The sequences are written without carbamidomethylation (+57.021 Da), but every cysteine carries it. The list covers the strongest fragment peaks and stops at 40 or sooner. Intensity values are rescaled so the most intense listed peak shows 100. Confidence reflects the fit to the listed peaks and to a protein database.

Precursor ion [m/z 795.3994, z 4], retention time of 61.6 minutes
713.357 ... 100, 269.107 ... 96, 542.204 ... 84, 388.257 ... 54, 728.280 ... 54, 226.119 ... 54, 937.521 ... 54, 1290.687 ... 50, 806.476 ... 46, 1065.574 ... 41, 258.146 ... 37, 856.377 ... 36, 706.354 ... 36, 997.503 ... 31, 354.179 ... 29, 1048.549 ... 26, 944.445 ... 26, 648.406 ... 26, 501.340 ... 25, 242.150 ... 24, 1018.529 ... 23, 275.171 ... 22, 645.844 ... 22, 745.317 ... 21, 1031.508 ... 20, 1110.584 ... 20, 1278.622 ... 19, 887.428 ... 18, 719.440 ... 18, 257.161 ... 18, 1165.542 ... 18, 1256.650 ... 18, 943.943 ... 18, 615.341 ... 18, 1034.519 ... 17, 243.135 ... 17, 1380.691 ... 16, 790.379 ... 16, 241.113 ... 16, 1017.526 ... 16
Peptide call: HMGTDW(ox)KINLDGKDFNPQQMSAFILQK
Posterior probability: 45%
Next best: HM(ox)GTDWKINLDGKDFNPQQMSAFILQK, 30%; HMGTDWKINLDGKDFNP(ox)QQMSAFILQK, 10%; HMGTDWKINLDGKDFNPQQM(ox)SAFILQK, 5%
These differ only in where the modification sits.
Observed mass: 3177.568 Da
Explained peaks (top candidate): 269.107 b2, 542.204 b5, 388.257 y3, 226.119 internal-PQ, 937.521 y8, 1290.687 y11, 806.476 y7, 1065.574 y9, 258.146 y2-NH3, 354.179 internal-PQQ, 1048.549 y9-NH3, 648.406 y5, 501.340 y4, 242.150 internal-LQ, 275.171 y2, 645.844 y11²⁺, 719.440 y6, 257.161 y2-H2O, 241.113 a2

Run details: Source species: Streptomyces peucetius subsp. caesius. The protease here was trypsin. The mass spectrometer used was Q Exactive HF, with HCD as the fragmentation method.